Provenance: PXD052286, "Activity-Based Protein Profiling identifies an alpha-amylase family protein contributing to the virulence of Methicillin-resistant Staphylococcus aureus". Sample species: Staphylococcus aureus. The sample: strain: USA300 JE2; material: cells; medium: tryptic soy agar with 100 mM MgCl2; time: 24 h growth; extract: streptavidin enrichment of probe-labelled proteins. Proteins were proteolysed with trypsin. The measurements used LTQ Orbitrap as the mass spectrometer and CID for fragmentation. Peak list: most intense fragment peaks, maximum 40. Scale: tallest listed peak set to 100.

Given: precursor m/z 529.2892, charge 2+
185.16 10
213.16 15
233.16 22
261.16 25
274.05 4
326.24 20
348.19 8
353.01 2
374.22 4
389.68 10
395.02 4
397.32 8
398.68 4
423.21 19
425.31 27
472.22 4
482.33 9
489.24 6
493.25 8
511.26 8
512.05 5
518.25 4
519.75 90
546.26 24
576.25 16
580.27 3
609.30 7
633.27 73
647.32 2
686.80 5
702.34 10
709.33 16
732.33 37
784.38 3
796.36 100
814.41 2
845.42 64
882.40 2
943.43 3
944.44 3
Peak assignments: [(576.25, "y_5"), (633.27, "y_6 +G"), (732.33, "y_7 +V"), (845.42, "y_8 +L"), (423.21, "y_8²⁺"), (213.16, "b_2 +VI"), (326.24, "b_3 +L"), (425.31, "b_4 +V"), (482.33, "b_5 +G"), (814.41, "b_8 +GDC(+57.02)"), (185.16, "a_2"), (397.32, "a_4")]
Rank 1: VILVGGDC(+57.02)PK (prob. 99%)
Monoisotopic mass: 1056.5638 Da
Explained intensity: 44%
Backbone bonds with an ion: 5 of 9
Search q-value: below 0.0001
Neutral mass: 1056.564 Da